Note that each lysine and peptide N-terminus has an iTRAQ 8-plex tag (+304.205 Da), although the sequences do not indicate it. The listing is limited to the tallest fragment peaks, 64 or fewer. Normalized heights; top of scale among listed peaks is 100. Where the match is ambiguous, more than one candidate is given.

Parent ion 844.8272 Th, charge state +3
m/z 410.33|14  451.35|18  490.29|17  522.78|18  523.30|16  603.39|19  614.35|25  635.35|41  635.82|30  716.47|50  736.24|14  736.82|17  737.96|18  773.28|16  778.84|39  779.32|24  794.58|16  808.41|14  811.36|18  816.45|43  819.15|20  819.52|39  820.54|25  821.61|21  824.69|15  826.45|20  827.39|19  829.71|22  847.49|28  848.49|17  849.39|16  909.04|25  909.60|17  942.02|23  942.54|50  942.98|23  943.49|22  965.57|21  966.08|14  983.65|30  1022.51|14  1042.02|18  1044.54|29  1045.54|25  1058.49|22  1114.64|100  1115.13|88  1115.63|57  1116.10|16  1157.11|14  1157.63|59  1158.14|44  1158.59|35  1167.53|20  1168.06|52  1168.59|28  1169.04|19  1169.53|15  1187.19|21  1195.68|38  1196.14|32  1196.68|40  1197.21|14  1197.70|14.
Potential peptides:
* GQILMPNIGYGSNKK	very likely
Modified residues: only the fixed ones | Elemental formula: C92[13C]21H190N29[15N]3O30S | Monoisotopic mass: 2531.4662 Da | Precursor error: -2.5 ppm | Backbone bonds with an ion: 6 of 14 | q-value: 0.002 | Measured neutral mass: 2531.460 Da | Residues whose order the peaks leave open: G1-Q2, P6-N7, I8-K14
Ions assigned: 451.35 y1 | 490.29 b2 | 603.39 b3 | 716.47 b4 | 737.96 y8^2 | 816.45 b13-18^2 | 847.49 b5 | 848.49 b5 isotope | 909.04 y11^2 | 965.57 y12^2 | 1058.49 b7

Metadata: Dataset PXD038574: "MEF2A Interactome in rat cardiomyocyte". Sample from Rattus norvegicus. Sample details: strain: Sprague Dawley; material: primary neonatal cardiomyocytes; treatment: anti-Flag immunoprecipitation; medium: DMEM/F12 with 10% fetal bovine serum; mixed conditions: 3 Flag-MEF2A transfected and 3 non-transfected control IPs. The protease used was trypsin. Fragmentation: CID; instrument: Orbitrap Fusion. Fragment m/z values are accurate only to about 0.5.